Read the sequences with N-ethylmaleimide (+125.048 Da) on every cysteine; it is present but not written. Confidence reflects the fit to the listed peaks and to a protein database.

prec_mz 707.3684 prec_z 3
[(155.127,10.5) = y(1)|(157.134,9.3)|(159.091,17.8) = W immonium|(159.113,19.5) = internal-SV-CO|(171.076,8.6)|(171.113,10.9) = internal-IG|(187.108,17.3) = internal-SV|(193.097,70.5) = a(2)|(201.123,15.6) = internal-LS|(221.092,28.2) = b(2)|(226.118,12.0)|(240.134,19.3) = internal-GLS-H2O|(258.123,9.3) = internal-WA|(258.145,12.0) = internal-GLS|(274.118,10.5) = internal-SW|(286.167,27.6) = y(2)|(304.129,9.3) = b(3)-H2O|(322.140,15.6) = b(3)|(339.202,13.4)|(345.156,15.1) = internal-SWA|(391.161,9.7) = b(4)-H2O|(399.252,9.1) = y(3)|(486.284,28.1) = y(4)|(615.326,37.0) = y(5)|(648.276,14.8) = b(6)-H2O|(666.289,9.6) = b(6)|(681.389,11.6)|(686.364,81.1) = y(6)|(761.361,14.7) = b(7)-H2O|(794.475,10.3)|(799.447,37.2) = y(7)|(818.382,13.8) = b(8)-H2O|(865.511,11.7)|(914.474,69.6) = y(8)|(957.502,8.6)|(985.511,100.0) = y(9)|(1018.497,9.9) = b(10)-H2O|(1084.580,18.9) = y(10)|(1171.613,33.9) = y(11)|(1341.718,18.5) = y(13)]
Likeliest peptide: GYTSWAIGLSVADLAESIMK[Label:13C(6)15N(2)] (99%)
Formula: C89[13C]6H150N20[15N]2O30S; Mass error: +3.9 ppm; Matched intensity: 91%; Backbone bonds with an ion: 15 of 19; Precursor neutral mass: 2119.083 Da

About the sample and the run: Protein cleavage by trypsin. Tandem mass spectra were obtained on Q Exactive HF by means of HCD fragmentation.